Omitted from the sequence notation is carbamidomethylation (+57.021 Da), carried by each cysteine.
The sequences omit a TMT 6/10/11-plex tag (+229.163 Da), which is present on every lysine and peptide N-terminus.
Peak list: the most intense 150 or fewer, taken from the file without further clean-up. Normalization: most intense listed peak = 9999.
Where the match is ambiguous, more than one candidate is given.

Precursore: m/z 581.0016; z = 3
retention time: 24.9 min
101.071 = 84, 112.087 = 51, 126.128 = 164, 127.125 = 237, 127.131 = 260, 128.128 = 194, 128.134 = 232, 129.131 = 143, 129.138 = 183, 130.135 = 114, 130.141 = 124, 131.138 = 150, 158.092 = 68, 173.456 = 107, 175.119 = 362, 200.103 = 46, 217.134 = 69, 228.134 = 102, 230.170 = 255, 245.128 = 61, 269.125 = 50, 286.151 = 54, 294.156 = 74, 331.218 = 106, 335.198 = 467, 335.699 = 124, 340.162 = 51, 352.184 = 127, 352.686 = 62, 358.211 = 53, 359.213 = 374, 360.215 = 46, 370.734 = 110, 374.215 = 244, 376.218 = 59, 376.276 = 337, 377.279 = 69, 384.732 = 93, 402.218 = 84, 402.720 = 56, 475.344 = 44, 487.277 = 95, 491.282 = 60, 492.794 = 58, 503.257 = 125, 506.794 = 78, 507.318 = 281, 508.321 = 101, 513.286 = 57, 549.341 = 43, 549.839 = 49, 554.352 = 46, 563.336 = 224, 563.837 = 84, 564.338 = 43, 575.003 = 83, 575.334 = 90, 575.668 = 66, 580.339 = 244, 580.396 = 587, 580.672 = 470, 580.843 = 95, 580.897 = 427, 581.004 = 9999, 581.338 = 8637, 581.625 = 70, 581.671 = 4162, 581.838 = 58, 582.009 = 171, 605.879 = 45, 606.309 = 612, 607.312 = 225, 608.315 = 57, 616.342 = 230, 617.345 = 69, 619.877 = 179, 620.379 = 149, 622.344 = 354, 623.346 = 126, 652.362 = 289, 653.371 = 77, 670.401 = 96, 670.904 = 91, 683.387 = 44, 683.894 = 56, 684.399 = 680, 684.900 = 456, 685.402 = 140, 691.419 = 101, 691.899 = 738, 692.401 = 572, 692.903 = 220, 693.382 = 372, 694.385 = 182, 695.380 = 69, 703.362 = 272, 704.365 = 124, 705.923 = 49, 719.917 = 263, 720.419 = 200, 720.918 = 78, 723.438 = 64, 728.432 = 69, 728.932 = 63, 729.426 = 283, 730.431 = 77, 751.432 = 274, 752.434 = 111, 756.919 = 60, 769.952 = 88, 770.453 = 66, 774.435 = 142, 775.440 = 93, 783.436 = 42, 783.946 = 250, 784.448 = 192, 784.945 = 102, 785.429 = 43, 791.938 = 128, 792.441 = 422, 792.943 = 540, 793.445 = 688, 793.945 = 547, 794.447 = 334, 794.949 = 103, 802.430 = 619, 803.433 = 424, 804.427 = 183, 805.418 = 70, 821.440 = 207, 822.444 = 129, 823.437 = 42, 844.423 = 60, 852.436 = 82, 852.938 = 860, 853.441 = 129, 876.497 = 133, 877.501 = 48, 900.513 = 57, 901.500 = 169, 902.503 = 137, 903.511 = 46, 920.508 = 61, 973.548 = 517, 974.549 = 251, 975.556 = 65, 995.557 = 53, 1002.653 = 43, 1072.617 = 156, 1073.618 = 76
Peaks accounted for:
ion	m/z
immonium Q	101.071
immonium R-NH3	112.087
tag reporter	126.128
tag reporter	127.125
tag reporter	127.131
tag reporter	128.128
tag reporter	128.134
tag reporter	129.131
tag reporter	129.138
tag reporter	130.135
tag reporter	130.141
tag reporter	131.138
y1-NH3	158.092
y1	175.119
int(AQ)	200.103
int(PF-CO)	217.134
whole tag	230.170
int(PF)	245.128
y2-NH3	286.151
a1	331.218
b4++	335.198
b4++ isotope	335.699
int(PFL)	358.211
b1	359.213
b1 isotope	360.215
y3	374.215
b5-NH3++	376.218
b5++	384.732
y8++	487.277
y4	503.257
b7++	506.794
b3	513.286
b8++	563.336
b8++ isotope	563.837
b8++ 2nd isotope	564.338
precursor-H2O+++	575.003
precursor-H2O+++ isotope	575.334
precursor-H2O+++ 2nd isotope	575.668
precursor+++	581.004
precursor+++ isotope	581.338
precursor+++ 2nd isotope	581.671
precursor+++ 3rd isotope	582.009
y5	616.342
y5 isotope	617.345
b9++	619.877
b9++ isotope	620.379
b4-NH3	652.362
b4-NH3 isotope	653.371
y12-NH3++	683.387
y12-NH3++ isotope	683.894
b10++	684.399
b10++ isotope	684.900
b10++ 2nd isotope	685.402
y12++	691.899
y12++ isotope	692.401
y12++ 2nd isotope	692.903
b11++	719.917
b11++ isotope	720.419
b11++ 2nd isotope	720.918
y6	729.426
y6 isotope	730.431
b5-NH3	751.432
b5-NH3 isotope	752.434
b12++	783.946
b12++ isotope	784.448
b12++ 2nd isotope	784.945
y7	876.497
y7 isotope	877.501
y8	973.548
y8 isotope	974.549
y8 2nd isotope	975.556
b7-NH3	995.557
y9	1072.617
y9 isotope	1073.618
Peptide: EPGRVPFLLEAQR (near certain)
Monoisotopic mass: 1739.9885 Da; Precursor mass error: -3.2 ppm; Explained intensity: 72%; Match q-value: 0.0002; From protein: Nuclear pore membrane glycoprotein 210-like (NUP210L, Q5VU65); Organism: Homo sapiens; Neutral mass: 1739.983 Da; Residues whose order the peaks leave open: P2-G3

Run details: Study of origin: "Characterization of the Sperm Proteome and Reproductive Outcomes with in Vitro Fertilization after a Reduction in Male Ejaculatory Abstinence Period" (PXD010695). Organism(s): Homo sapiens. Sample details: material: sperm from semen; clinical group: normal. Digestion was done with trypsin. Mass spectrometer Orbitrap Fusion, fragmentation HCD.